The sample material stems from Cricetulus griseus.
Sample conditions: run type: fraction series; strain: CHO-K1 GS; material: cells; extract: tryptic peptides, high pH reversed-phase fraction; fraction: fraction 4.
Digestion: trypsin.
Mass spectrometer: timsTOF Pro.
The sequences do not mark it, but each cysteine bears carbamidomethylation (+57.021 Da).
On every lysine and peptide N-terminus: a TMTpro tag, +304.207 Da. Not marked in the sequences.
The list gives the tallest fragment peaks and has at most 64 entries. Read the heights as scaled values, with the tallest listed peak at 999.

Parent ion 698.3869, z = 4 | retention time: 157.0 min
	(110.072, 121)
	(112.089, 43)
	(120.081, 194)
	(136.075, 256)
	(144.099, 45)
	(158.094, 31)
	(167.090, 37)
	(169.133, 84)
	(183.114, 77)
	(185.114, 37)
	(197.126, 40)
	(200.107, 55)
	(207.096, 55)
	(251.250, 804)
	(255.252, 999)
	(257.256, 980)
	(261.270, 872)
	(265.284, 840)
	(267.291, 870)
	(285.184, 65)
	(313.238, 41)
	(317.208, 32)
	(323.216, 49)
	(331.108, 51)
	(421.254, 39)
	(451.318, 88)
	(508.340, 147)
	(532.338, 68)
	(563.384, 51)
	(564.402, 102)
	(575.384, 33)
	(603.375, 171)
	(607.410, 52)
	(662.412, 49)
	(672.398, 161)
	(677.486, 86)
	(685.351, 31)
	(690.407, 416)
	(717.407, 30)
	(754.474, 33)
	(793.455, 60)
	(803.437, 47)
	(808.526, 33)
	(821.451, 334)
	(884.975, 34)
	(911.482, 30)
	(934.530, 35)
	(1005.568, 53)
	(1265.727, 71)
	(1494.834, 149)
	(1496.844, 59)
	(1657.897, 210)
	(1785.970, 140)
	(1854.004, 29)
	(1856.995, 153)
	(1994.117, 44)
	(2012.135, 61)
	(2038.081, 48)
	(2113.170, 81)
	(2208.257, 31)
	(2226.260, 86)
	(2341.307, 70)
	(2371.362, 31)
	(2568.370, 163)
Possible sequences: {"INASMLAQYIDRPVCFVGK": "99%"}
PTMs: only the fixed ones | Formula: C113[13C]14H206N28[15N]4O33S2 | Precursor error: -1.2 ppm | Share of listed intensity explained: 28% | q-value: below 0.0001 | Source protein: Replication protein A 14 kDa subunit (Rpa3, G3HJH9) | Species: Cricetulus griseus | Measured neutral mass: 2789.518 Da | Order not fixed by the main ion series: I1-N2, I10-C15
Annotated peaks: y1+ = 451.318, y2+ = 508.340, y3+ = 607.410, y4+ = 754.474, y10+ = 1494.834, y11+ = 1657.897, y12+ = 1785.970, y13+ = 1856.995, b2+ = 532.338, b3+ = 603.375, b4+ = 690.407, b5+ = 821.451, b6+ = 934.530, b7+ = 1005.568, y12-NH3++ = 884.975, b4-H2O+ = 672.398, b5-H2O+ = 803.437, a3+ = 575.384, a4+ = 662.412, a5+ = 793.455, imm(F) = 120.081, imm(Y) = 136.075